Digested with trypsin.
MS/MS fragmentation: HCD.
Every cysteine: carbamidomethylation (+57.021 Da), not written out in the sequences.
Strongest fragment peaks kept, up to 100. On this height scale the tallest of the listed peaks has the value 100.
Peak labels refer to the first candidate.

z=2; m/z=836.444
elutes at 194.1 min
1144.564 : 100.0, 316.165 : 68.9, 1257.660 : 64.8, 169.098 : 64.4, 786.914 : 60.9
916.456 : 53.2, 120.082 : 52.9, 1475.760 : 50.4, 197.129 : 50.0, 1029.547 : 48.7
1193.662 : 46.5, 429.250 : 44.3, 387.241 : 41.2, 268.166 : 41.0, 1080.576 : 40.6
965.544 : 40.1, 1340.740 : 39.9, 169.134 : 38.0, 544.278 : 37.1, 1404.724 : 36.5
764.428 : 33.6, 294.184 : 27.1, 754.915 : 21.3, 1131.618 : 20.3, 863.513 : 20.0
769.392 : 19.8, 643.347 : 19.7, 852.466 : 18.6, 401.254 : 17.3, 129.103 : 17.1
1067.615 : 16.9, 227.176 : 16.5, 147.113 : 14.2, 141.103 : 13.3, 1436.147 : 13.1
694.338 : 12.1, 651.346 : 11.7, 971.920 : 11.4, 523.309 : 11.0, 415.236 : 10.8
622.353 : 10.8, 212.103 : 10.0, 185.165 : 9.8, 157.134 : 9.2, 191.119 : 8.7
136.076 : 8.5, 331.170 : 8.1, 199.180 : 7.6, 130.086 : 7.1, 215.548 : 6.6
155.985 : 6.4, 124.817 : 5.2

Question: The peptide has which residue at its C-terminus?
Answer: Residue: lysine (K).

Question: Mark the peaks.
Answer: y9 at 1144.56; int. PAF at 316.17; y10 at 1257.66; int. PA at 169.10; y13++ at 786.91; y7 at 916.46; F immonium at 120.08; y12 at 1475.76; b2 at 197.13; y8 at 1029.55; y10-CH4SO at 1193.66; int. PAFL at 429.25; a4 at 387.24; b3 at 268.17; y9-CH4SO at 1080.58; y8-CH4SO at 965.54; a2 at 169.13; int. PAFLD at 544.28; y11 at 1404.72; y2 at 294.18; y13-CH4SO++ at 754.92; y6 at 769.39; b6 at 643.35; y7-CH4SO at 852.47; y1-H2O at 129.10; y1 at 147.11; int. PA-CO at 141.10; b4 at 415.24; y5 at 622.35; y1-NH3 at 130.09

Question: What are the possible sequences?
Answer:
1) VPAFLDLFM(+15.99)QSLFK [0.99]

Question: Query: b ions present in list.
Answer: b2, b3, b4 and b6.

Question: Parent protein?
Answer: Negative elongation factor C/D (NELFCD, Q8IXH7), residues 330 to 343.

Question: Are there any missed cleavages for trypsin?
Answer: No site was missed.